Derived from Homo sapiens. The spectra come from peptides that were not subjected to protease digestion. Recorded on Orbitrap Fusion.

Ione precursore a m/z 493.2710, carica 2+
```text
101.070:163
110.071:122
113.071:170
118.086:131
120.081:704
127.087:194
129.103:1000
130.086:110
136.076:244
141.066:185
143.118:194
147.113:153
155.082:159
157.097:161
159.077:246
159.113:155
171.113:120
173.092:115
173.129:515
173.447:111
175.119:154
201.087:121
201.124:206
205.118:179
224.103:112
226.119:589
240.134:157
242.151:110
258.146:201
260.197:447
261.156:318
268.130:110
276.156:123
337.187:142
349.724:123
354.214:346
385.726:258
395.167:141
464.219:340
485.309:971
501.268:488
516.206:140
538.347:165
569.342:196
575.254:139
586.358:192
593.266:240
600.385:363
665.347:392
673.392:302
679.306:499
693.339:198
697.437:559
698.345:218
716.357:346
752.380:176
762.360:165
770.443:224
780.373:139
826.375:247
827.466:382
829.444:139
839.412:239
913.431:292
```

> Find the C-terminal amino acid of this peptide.
Lysine, written K.

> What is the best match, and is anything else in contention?
GVINTPQEK
Certainty: 99%

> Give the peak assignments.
{"imm. Q": 101.07, "a2": 129.10, "y1-NH3": 130.09, "y1": 147.11, "b2": 157.10, "y2-H2O": 258.15, "y2": 276.16, "y4": 501.27, "y6-H2O": 698.35, "y6": 716.36, "y7": 829.44}